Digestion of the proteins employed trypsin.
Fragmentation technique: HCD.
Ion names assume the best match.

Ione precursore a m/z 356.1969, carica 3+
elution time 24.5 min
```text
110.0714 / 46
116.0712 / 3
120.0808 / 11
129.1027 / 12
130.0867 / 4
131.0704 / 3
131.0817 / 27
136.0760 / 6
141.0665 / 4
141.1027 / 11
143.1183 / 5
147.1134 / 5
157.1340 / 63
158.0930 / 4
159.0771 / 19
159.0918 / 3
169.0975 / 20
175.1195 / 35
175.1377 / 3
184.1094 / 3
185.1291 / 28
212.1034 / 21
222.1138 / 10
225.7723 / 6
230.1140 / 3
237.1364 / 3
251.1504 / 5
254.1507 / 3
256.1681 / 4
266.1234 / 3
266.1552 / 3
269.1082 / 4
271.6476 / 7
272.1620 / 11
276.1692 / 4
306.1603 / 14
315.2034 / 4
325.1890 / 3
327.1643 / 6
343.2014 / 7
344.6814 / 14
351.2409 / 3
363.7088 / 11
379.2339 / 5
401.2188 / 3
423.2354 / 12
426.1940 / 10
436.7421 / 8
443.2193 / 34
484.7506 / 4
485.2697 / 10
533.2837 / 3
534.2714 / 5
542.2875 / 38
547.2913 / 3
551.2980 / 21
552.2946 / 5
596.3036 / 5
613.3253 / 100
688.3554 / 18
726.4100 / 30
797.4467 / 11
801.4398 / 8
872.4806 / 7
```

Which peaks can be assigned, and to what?
175.1195 y_1, 276.1692 y_2, 423.2354 y_3, 551.2980 y_4, 688.3554 y_5, 344.6814 y_5++, 801.4398 y_6, 401.2188 y_6++, 872.4806 y_7, 436.7421 y_7++, 485.2697 y_8++, 266.1552 b_3, 379.2339 b_4, 158.0930 y_1-NH3, 533.2837 y_4-H2O, 534.2714 y_4-NH3, 351.2409 a_4, 110.0714 imm(H), 120.0808 imm(F)

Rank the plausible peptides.
PPALHQFTR - 99%

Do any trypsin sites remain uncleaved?
None present.